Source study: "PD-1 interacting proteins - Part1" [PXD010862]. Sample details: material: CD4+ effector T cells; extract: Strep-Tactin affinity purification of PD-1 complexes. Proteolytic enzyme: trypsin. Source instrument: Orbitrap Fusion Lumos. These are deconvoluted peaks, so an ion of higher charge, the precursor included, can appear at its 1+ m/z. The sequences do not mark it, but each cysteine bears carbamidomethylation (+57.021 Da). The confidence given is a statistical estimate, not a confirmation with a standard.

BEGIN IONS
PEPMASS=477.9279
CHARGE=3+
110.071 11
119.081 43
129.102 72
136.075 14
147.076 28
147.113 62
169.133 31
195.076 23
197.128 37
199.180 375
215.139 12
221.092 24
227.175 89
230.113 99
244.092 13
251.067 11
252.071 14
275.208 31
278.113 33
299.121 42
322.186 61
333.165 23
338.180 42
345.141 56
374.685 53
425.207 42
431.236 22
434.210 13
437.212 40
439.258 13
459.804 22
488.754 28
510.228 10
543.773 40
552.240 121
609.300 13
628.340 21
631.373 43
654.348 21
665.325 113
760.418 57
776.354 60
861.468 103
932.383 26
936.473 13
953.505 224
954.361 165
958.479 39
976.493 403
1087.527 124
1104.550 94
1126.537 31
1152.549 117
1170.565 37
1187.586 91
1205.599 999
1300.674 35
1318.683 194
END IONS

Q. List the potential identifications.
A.
1. LITQDTENELKK (confident)

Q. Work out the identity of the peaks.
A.
ion	m/z
y1-H2O	129.10
y1	147.11
internal-IT-H2O	197.13
a2	199.18
internal-IT	215.14
b2	227.18
internal-TQ	230.11
internal-QD	244.09
y2	275.21
internal-TQD	345.14
y7++	431.24
b4-NH3	439.26
y8++	488.75
y9-H2O++	543.77
y5	631.37
b6-H2O	654.35
y6	760.42
y7	861.47
y8-H2O	958.48
y8	976.49
y9-NH3	1087.53
y9	1104.55
y10-H2O	1187.59
y10	1205.60
y11-H2O	1300.67
y11	1318.68

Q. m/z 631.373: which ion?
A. The m/z 631.373 peak is y5, meaning the last 5 residues (NELKK), charge 1+.